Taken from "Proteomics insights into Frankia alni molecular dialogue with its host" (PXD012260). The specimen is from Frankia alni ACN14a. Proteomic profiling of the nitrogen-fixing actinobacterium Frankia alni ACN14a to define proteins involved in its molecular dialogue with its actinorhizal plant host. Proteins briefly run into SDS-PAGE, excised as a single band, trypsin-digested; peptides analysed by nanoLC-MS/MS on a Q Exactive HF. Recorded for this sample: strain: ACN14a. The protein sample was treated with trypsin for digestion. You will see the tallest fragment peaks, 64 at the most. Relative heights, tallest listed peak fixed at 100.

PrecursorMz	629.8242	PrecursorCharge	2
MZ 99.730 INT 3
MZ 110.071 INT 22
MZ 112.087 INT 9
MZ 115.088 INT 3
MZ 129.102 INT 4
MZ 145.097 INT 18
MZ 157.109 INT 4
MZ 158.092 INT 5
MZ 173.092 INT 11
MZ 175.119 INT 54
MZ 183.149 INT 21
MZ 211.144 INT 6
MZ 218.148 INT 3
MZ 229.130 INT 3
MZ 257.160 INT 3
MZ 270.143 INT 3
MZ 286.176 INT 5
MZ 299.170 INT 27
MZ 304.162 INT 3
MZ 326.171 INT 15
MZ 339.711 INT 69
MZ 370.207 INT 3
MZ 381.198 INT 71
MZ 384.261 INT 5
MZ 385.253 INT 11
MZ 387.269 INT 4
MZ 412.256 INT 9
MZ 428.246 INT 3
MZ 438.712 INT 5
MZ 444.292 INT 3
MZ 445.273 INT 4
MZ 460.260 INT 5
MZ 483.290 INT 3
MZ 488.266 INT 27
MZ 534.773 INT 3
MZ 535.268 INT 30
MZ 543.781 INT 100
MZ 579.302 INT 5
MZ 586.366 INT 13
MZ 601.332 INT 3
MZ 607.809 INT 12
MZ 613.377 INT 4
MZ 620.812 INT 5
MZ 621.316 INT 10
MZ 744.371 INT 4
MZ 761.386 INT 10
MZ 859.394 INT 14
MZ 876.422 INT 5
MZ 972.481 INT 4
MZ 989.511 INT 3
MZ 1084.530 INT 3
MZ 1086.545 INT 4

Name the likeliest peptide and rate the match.
TAPIDTAERER - high, 99%

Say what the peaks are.
m/z 175.12: y1
m/z 304.16: y2
m/z 460.26: y3
m/z 761.39: y6
m/z 381.20: y6(2+)
m/z 876.42: y7
m/z 438.71: y7(2+)
m/z 989.51: y8
m/z 1086.55: y9
m/z 543.78: y9(2+)
m/z 579.30: y10(2+)
m/z 173.09: b2
m/z 270.14: b3
m/z 1084.53: b10
m/z 157.11: y1-H2O
m/z 158.09: y1-NH3
m/z 744.37: y6-NH3
m/z 859.39: y7-NH3
m/z 972.48: y8-NH3
m/z 534.77: y9-H2O(2+)
m/z 535.27: y9-NH3(2+)
m/z 145.10: a2
m/z 620.81: precursor-H2O(2+)
m/z 621.32: precursor-NH3(2+)
m/z 183.15: internal PI-CO
m/z 211.14: internal PI
m/z 326.17: internal PID
m/z 112.09: imm(R-NH3)